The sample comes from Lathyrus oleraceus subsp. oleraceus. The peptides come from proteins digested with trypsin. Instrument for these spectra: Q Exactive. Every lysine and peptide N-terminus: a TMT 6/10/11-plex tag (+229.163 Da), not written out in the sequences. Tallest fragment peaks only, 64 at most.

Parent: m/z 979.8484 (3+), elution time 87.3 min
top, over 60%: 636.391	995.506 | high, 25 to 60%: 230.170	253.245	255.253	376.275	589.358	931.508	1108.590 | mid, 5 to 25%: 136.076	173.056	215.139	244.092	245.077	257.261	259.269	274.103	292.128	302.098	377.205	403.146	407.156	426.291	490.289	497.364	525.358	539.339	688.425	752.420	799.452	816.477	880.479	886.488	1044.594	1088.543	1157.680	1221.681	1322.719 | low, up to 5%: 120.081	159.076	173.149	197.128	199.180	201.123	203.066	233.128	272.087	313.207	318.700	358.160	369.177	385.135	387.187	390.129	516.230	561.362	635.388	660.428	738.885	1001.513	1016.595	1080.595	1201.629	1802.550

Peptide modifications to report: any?
Yes. To be listed: oxidation on M1.

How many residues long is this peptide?
It has 21 residues.

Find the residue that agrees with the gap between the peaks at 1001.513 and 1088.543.
The gap is 87.030, which matches serine (S), residue mass 87.032.

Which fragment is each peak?
| m/z | ion |
|---|---|
| 376.28 | y1 +K |
| 539.34 | y2 +Y |
| 636.39 | y3 +P |
| 318.70 | y3²⁺ |
| 799.45 | y4 +Y |
| 886.49 | y5 +S |
| 1001.51 | y6 +D |
| 1088.54 | y7 +S |
| 1201.63 | y8 +L |
| 377.21 | b1 +M(+15.99) |
| 490.29 | b2 +L |
| 589.36 | b3 +V |
| 752.42 | b4 +Y |
| 880.48 | b5 +Q |
| 995.51 | b6 +D |
| 1108.59 | b7 +L |
| 1221.68 | b8 +L |
| 1322.72 | b9 +T |
| 426.29 | b2-CH4SO |
| 525.36 | b3-CH4SO |
| 688.43 | b4-CH4SO |
| 816.48 | b5-CH4SO |
| 931.51 | b6-CH4SO |
| 1044.59 | b7-CH4SO |
| 1157.68 | b8-CH4SO |
| 561.36 | a3 |
| 1080.60 | a7 |
| 159.08 | int(TG) |
| 173.06 | int(GD) |
| 197.13 | int(LT-H2O) |
| 201.12 | int(LS) |
| 203.07 | int(SD) |
| 215.14 | int(LT) |
| 244.09 | int(QD) |
| 245.08 | int(DE) |
| 274.10 | int(TGD) |
| 292.13 | int(YQ) |
| 302.10 | int(GDE) |
| 358.16 | int(DEL) |
| 387.19 | int(LTGD) |
| 403.15 | int(TGDE) |
| 407.16 | int(YQD) |
| 136.08 | immonium Y |
| 230.17 | intact tag |

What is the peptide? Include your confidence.
M(+15.99)LVYQDLLTGDELLSDSYPYK (99%)

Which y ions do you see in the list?
y1, y2, y3, y4, y5, y6, y7 and y8.